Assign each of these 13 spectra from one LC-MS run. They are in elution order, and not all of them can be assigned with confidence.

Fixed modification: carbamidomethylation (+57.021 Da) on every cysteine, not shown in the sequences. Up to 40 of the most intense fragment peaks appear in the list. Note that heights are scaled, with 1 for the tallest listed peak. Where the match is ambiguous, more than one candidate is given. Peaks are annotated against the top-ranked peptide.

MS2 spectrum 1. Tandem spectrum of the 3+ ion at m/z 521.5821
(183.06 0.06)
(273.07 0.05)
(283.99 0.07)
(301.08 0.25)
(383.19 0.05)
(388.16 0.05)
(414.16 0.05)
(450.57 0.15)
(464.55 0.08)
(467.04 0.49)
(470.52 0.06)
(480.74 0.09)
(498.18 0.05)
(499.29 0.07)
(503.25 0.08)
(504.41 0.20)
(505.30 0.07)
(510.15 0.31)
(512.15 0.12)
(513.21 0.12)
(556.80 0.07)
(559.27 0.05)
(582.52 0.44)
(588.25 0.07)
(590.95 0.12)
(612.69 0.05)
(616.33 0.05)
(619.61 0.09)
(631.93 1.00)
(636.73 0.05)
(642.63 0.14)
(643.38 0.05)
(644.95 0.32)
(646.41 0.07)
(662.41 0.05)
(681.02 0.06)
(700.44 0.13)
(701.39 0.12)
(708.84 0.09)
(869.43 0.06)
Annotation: 631.93 y(10)(2+); 582.52 y(9)(2+); 644.95 b(10)(2+); 301.08 b(2); 450.57 b(7)-18(2+) or b(7)-17(2+); 708.84 b(11)(2+); 646.41 y(5); 588.25 b(9)(2+); 499.29 y(4)-18; 273.07 a(2); 388.16 y(3)
Peptide call: YHVKCDNEEIQK
Reliability: confident, 99%
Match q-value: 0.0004

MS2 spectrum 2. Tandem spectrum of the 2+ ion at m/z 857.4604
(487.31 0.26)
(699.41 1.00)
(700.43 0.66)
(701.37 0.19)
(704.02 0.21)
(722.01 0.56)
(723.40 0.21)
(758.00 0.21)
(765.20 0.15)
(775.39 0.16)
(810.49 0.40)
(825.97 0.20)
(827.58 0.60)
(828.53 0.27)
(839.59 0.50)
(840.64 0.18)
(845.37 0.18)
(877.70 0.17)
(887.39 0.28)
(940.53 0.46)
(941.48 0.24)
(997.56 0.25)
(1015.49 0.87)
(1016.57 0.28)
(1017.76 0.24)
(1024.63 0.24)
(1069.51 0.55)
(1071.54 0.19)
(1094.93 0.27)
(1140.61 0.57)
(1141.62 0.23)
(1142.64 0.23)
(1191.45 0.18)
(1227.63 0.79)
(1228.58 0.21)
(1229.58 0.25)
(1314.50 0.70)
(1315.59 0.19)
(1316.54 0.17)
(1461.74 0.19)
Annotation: 699.41 y(6); 1015.49 b(10); 1227.63 y(11); 1314.50 y(12); 827.58 y(7); 1140.61 y(10); 722.01 y(13)(2+); 1069.51 y(9); 940.53 y(8); 887.39 b(9); 1016.57 b(10) iso1; 828.53 y(7) iso1; 487.31 b(5); 997.56 b(10)-18; 941.48 y(8) iso1; 1141.62 y(10) iso1; 1228.58 y(11) iso1; 1315.59 y(12) iso1
Peptide call: SALKSSAEIQPAEQVR
Reliability: confident, 99%
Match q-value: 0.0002

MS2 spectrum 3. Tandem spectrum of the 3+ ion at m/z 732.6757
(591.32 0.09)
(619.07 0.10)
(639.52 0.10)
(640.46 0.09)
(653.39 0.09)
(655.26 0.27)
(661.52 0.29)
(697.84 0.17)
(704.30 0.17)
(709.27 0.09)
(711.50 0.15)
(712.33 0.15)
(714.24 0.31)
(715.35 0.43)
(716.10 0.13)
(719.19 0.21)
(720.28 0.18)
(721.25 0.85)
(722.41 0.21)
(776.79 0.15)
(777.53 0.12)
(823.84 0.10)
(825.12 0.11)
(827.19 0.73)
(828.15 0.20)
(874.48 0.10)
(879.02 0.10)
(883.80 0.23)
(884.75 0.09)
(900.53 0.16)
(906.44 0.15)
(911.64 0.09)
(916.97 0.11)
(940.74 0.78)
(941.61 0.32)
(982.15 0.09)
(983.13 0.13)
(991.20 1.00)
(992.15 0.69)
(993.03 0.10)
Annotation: 991.20 y(16)(2+); 940.74 y(15)(2+); 827.19 y(13)(2+); 639.52 y(10)(2+); 653.39 y(5)
Peptide call: SQTNLTNCPFHDQPHLMR
Reliability: fairly confident, 90%
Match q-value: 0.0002

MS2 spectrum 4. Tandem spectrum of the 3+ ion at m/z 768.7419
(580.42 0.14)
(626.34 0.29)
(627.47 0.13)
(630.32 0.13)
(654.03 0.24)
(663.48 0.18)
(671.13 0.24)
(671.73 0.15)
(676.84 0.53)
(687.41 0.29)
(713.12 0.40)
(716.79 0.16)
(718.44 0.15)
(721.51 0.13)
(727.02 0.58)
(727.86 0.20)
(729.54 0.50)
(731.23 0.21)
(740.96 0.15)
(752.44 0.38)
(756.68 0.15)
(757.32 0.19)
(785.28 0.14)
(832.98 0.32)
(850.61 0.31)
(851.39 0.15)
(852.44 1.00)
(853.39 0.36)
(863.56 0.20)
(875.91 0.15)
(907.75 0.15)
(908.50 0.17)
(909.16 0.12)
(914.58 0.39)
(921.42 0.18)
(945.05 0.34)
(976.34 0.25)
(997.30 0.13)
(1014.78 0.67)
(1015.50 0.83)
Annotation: 852.44 y(8); 1015.50 y(9); 1014.78 y(18)(2+); 727.02 b(12)(2+); 676.84 y(18)(3+); 729.54 y(13)(2+); 914.58 y(16)(2+); 853.39 y(8) iso1; 850.61 y(15)(2+); 626.34 y(6); 718.44 b(6); 627.47 y(6) iso1
Peptide call: IYSLKIECGPKYPEAPPSVR
Reliability: fairly confident, 90%
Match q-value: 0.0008

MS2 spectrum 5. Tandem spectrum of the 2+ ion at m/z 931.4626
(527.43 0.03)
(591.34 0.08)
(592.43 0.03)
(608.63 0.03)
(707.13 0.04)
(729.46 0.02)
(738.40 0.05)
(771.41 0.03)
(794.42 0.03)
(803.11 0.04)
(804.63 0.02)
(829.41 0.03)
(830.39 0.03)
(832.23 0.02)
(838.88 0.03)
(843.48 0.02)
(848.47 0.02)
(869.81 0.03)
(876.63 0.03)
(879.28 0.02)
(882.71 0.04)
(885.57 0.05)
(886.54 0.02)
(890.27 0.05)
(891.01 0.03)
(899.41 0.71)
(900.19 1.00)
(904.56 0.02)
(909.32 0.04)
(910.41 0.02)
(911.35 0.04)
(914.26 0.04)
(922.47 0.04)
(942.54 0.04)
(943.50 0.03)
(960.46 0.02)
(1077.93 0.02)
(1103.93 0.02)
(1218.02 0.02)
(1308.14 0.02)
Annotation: 591.34 y(4); 738.40 y(12)(2+); 922.47 precursor-18(2+); 942.54 b(9)-18; 592.43 y(4) iso1; 829.41 b(8)-18; 960.46 b(9)
Peptide call: GAEEMETVIPVDIM(+15.99)RR
Reliability: fairly confident, 90%
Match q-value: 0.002

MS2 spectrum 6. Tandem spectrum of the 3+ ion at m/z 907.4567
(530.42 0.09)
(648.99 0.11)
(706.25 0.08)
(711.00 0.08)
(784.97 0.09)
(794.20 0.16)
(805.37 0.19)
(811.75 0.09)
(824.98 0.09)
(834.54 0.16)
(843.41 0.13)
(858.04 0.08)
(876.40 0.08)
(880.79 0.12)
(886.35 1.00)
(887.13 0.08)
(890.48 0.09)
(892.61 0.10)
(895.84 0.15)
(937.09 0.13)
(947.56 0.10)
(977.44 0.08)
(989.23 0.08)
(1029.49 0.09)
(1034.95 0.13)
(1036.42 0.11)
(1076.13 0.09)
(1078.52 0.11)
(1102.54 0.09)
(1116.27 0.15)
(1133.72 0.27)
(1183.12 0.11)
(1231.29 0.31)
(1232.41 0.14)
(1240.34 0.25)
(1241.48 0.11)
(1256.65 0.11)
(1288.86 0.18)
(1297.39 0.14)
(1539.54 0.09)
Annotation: 1133.72 y(19)(2+); 1240.34 y(21)(2+); 794.20 y(7); 843.41 b(14)(2+); 1183.12 y(20)(2+); 1036.42 y(9); 648.99 b(11)(2+) or y(11)(2+); 1029.49 b(17)(2+); 1539.54 y(13)
Peptide call: KLNVVEQEKIDQLM(+15.99)IEMDGTENK
Reliability: fairly confident, 90%
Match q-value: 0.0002

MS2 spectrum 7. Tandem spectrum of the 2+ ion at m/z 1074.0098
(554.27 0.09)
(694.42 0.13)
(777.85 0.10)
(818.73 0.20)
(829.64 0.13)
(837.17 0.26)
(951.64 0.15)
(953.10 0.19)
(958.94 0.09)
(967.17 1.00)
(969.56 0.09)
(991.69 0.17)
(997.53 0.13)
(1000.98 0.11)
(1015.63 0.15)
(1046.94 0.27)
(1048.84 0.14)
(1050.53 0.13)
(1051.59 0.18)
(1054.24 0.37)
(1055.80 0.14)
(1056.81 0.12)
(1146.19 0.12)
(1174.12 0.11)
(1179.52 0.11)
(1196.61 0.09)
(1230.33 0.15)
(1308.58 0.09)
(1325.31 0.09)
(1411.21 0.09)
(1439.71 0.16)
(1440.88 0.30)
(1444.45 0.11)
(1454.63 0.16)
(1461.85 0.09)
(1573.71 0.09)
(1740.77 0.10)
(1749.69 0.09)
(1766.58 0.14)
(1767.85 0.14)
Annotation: 967.17 y(16)(2+); 1439.71 y(12); 1015.63 y(17)-18(2+); 951.64 y(8); 694.42 y(6); 1000.98 b(17)(2+); 1179.52 b(10)-17; 1749.69 b(15)-17; 1196.61 b(10); 554.27 b(5)-17
Peptide call: VDLENHCQSLQEELAFSK
Reliability: fairly confident, 90%
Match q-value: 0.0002

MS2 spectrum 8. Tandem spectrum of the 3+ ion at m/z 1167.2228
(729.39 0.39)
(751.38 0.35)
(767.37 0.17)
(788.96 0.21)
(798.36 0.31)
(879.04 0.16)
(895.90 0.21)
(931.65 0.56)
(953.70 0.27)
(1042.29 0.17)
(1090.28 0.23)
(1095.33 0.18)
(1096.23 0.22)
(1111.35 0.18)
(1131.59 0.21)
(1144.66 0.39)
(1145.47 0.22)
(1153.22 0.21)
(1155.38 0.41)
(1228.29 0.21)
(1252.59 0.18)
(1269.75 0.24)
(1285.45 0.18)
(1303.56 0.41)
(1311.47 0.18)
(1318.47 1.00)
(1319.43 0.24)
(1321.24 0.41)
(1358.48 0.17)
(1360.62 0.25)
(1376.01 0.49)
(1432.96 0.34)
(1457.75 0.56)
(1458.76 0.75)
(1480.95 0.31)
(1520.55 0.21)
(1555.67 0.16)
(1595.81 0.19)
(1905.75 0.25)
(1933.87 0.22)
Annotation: 1318.47 y(27)(2+); 1457.75 y(16); 931.65 y(10); 1303.56 y(14); 729.39 y(16)(2+); 751.38 b(6); 1432.96 y(29)(2+); 798.36 y(17)(2+); 953.70 b(17)(2+); 1360.62 y(15); 1905.75 b(17); 1269.75 y(26)(2+); 1090.28 b(20)-18(2+); 1520.55 b(13)-17; 1131.59 y(12); 788.96 y(17)-18(2+); 1311.47 b(11); 1095.33 y(23)(2+); 1285.45 b(24)(2+)
Peptide call: KCFSIDNPGYEPEVVAVHPGGDTVAVGGSDGNVR
Reliability: fairly confident, 90%
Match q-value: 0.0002

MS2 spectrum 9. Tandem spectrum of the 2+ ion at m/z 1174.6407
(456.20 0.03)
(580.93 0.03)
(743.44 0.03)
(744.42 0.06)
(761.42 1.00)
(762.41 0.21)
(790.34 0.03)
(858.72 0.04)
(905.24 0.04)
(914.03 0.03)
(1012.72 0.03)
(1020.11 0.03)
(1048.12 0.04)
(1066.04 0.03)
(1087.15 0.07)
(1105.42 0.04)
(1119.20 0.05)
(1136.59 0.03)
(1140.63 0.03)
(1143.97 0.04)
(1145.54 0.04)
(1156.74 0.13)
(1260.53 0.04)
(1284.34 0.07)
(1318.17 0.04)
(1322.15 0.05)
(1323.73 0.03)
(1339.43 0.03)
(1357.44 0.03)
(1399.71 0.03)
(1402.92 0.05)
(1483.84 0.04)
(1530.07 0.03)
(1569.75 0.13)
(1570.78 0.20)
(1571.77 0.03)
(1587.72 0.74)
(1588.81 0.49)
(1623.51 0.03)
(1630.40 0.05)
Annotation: 761.42 y(7); 1587.72 b(15); 1588.81 b(15) iso1; 762.41 y(7) iso1; 1570.78 b(15)-17; 1569.75 b(15)-18; 744.42 y(7)-17; 1048.12 y(20)(2+); 743.44 y(7)-18; 1571.77 b(15)-17 iso1
Peptide call: RPGTLSPQPLLSPQDPAALSFR
Reliability: tentative, 60%

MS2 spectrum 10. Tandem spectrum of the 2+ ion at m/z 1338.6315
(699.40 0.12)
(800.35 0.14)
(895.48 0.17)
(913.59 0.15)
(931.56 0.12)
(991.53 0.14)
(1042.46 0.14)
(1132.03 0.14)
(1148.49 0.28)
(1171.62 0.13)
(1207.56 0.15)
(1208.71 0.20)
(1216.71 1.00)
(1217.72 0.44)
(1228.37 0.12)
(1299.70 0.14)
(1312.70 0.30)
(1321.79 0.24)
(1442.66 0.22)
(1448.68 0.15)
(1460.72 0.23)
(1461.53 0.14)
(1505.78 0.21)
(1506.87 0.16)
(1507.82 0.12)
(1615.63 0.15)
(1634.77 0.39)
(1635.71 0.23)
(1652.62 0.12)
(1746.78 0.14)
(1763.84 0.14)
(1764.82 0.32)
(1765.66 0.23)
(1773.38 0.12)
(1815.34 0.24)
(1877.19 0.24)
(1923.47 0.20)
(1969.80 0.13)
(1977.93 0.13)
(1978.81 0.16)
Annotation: 1216.71 y(10); 1217.72 y(10) iso1; 1634.77 y(14); 1148.49 y(20)(2+); 1877.19 y(16); 1635.71 y(14) iso1; 1460.72 b(13); 1442.66 b(13)-18; 1505.78 y(13); 895.48 b(8)-18; 1978.81 y(17) iso1; 1506.87 y(13) iso1; 1448.68 y(12); 913.59 b(8); 1763.84 y(15); 1461.53 b(13) iso1; 1746.78 y(15)-17; 1042.46 b(9); 800.35 b(7); 991.53 y(8); 1171.62 b(10); 1977.93 y(17); 1228.37 b(11); 699.40 b(6)
Peptide call: LMHMADTIEEGTMPKEMSDIIQR
Reliability: fairly confident, 90%
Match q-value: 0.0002

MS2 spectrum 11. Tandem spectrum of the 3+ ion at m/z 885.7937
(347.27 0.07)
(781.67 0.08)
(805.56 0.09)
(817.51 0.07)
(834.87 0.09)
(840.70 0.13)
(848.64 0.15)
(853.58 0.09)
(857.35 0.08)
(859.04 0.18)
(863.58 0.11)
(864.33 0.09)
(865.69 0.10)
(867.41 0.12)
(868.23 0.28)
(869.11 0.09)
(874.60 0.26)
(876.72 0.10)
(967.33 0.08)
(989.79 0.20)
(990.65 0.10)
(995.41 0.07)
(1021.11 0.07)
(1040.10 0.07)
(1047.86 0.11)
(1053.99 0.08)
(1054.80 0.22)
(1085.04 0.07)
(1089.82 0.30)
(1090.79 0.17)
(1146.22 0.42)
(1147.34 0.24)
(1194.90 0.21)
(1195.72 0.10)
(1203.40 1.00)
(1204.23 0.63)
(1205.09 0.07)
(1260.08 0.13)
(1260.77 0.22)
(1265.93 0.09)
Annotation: 1203.40 y(20)(2+); 1146.22 y(19)(2+); 1089.82 y(18)(2+); 989.79 y(16)(2+); 1260.08 y(21)(2+); 1053.99 y(17)(2+); 347.27 b(3)-18; 1085.04 b(18)(2+)
Peptide call: HLNLAENSSYIHVYRELEQAIR
Reliability: fairly confident, 90%
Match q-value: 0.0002

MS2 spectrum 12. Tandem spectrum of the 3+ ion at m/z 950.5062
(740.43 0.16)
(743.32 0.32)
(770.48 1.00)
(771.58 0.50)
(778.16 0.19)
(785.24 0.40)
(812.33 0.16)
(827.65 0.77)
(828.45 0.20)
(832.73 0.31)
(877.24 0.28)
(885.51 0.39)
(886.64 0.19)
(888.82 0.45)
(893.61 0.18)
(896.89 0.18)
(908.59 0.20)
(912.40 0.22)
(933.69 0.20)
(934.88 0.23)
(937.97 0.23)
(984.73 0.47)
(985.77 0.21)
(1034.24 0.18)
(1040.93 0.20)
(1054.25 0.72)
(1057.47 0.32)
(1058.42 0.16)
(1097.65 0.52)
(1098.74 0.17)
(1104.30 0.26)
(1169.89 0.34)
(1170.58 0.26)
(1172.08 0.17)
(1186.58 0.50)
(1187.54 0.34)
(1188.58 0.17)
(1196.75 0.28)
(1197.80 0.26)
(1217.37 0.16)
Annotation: 770.48 y(7); 827.65 b(15)(2+); 1054.25 y(20)(2+); 1097.65 y(10); 771.58 y(7) iso1; 1186.58 b(10); 984.73 y(9); 885.51 y(8); 1187.54 b(10) iso1; 1057.47 b(9); 743.32 b(6); 832.73 y(16)(2+); 1196.75 y(11); 1197.80 y(11) iso1; 985.77 y(9) iso1; 933.69 b(17)(2+); 886.64 y(8) iso1; 778.16 b(14)(2+); 896.89 y(17)(2+); 1172.08 y(22)(2+); 1098.74 y(10) iso1; 812.33 b(7)-18; 1058.42 b(9) iso1; 740.43 b(13)-18(2+)
Peptide call: DYIDHVSQVEPVDGVVLVDPELVKGK
Reliability: fairly confident, 90%
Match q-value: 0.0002

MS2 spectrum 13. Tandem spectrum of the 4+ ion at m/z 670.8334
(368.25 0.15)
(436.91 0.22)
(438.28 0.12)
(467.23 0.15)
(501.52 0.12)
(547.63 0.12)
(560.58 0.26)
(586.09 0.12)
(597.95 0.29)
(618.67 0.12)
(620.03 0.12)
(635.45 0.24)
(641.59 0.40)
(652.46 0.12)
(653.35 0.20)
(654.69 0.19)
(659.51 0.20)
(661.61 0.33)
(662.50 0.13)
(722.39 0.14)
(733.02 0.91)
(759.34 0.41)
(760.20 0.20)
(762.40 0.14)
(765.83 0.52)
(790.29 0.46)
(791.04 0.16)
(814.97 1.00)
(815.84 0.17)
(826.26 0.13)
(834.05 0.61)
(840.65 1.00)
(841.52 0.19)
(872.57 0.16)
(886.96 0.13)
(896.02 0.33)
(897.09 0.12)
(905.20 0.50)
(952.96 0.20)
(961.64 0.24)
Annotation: 840.65 y(14)(2+); 905.20 y(15)(2+); 790.29 y(13)(2+); 759.34 b(6); 641.59 y(16)(3+); 661.61 y(5); 961.64 y(16)(2+); 760.20 b(6) iso1; 872.57 b(7); 467.23 b(4); 368.25 b(3); 662.50 y(5) iso1
Peptide call: YGFVYELETGEQFLETIEKEQK
Reliability: fairly confident, 90%
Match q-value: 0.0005

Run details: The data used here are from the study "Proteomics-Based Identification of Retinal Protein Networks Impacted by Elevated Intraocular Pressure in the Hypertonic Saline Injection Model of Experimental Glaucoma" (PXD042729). Sample: Rattus norvegicus. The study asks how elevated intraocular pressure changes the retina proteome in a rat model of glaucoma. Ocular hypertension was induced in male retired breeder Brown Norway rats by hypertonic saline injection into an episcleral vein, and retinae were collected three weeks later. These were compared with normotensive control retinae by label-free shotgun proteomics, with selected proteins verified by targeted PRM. Retinal protein extraction, reduction, alkylation and trypsin digestion; nanoLC on a 15 cm EASY-Spray PepMap C18 column with a 2 h gradient; data-dependent CID MS/MS on an LTQ Orbitrap Velos Pro; two technical repeats per sample. Experimental condition: strain: Brown Norway; material: retina; health: ocular hypertension; treatment: hypertonic saline episcleral vein injection; time: 3 weeks after ocular hypertension. The proteins were cleaved with trypsin. Spectra were acquired on LTQ Orbitrap Velos. Low-resolution MS/MS; allow 0.5 m/z on fragment masses.